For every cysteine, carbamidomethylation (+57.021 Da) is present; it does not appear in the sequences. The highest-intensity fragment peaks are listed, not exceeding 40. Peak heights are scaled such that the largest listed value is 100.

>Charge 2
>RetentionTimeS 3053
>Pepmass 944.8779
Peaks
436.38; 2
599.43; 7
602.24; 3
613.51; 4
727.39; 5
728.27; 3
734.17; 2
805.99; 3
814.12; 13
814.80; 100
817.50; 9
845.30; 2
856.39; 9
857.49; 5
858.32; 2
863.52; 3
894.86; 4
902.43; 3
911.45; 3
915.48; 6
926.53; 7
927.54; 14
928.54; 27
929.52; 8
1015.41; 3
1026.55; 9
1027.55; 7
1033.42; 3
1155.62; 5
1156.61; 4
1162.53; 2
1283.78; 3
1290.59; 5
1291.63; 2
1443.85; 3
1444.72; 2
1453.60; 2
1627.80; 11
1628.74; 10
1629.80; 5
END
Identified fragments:
436.38  y3 +CEK
599.43  y4 +Y
727.39  y5 +Q
856.39  y6 +E
1026.55  y8 +GL
1155.62  y9 +E
1283.78  y10 +Q
1627.80  y13 +PSC
814.80  y13 2+
863.52  b7
1033.42  b9 +GL
1162.53  b10 +E
1290.59  b11 +Q
1453.60  b12 +Y
845.30  b7-H2O
902.43  b8-H2O
1015.41  b9-H2O
728.27  y5 M+1
857.49  y6 M+1
1027.55  y8 M+1
1156.61  y9 M+1
1291.63  b11 M+1
1628.74  y13 M+1
Proposed sequence: TCPSCQEGLEQYCEK, high, 99%
Chemical formula: C75H117N21O30S3
Intensity explained: 64%
Backbone bonds with an ion: 8 of 14
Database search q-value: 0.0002
Species: Myxococcus xanthus
Residues whose order the peaks leave open: T1-C2, P3-C5, G8-L9, C13-K15

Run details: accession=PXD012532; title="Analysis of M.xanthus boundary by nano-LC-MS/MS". Sample species: Myxococcus xanthus DK 1622. Sample conditions: strain: DK1622; material: colony cells from interaction zone; medium: CTT agar (1.5%); pairing: wild type with wild type (non-boundary); genotype: wild type. The protein sample was treated with trypsin for digestion. Recorded with CID fragmentation (instrument: LTQ Orbitrap Velos). Fragment masses are of low resolution, good to about 0.5 m/z.